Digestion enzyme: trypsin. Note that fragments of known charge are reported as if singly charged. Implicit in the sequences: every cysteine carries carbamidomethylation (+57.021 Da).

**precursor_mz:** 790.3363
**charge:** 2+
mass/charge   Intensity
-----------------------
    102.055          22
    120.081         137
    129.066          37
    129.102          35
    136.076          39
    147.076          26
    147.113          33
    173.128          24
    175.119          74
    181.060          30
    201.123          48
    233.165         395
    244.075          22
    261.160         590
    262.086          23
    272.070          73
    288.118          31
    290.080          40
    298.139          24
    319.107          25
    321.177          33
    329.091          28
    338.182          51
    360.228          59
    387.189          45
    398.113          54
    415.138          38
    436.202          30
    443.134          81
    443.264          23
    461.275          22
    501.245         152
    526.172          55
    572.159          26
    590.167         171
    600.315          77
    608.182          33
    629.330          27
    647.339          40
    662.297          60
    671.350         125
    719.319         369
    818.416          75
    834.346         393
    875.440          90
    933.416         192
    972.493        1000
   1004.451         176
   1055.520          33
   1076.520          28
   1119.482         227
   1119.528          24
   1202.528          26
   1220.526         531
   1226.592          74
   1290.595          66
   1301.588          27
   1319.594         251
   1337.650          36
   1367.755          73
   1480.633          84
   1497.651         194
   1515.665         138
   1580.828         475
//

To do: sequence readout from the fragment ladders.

Since the precursor at m/z 790.3363 has charge 2+, its neutral mass is 1578.658 Da.

We read the y series from the C-terminus, starting from water plus a proton (19.018):
y1 175.119: +156.101 = R
y2 338.182: +163.063 = Y
y3 501.245: +163.063 = Y
y4 600.315: +99.070 = V
y5 671.350: +71.035 = A
y6 818.416: +147.066 = F
y7 875.440: +57.024 = G
y8 972.493: +97.053 = P
y9 1119.528: +147.035 = M(+15.99)
y11 1290.595: +171.067 = a gap that could be G + N
Subtracting the last y ion from MH+: 289.07 = a gap that could be C(+57.02) + E

b ions: N-terminus first, starting mass one proton (1.007):
b2 290.080: +289.073 = a gap that could be C(+57.02) + E
b? 608.182: +318.102 = a gap, left open

What the steps support is {289.073}{171.067}M[+15.9949]PGFAVYYR; they leave the rest open.

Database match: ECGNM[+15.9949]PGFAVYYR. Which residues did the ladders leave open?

Gap 289.073 -> EC[+57.0215] (289.073)
Gap 171.067 -> GN (171.064)
The peptide's calculated mass is 1578.660 Da.

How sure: firm
Marked peaks:
- a1, 102.055
- imm(F), 120.081
- imm(Y), 136.076
- y1, 175.119
- a2, 262.086
- b2-H2O, 272.070
- b2, 290.080
- a3, 319.107
- b3-H2O, 329.091
- y2, 338.182
- b4-H2O, 443.134
- y3, 501.245
- b5-H2O, 590.167
- y4, 600.315
- b5, 608.182
- y5, 671.350
- y6, 818.416
- y7, 875.440
- y8, 972.493
- y9, 1119.528
- y11-CH4SO, 1226.592
- y11, 1290.595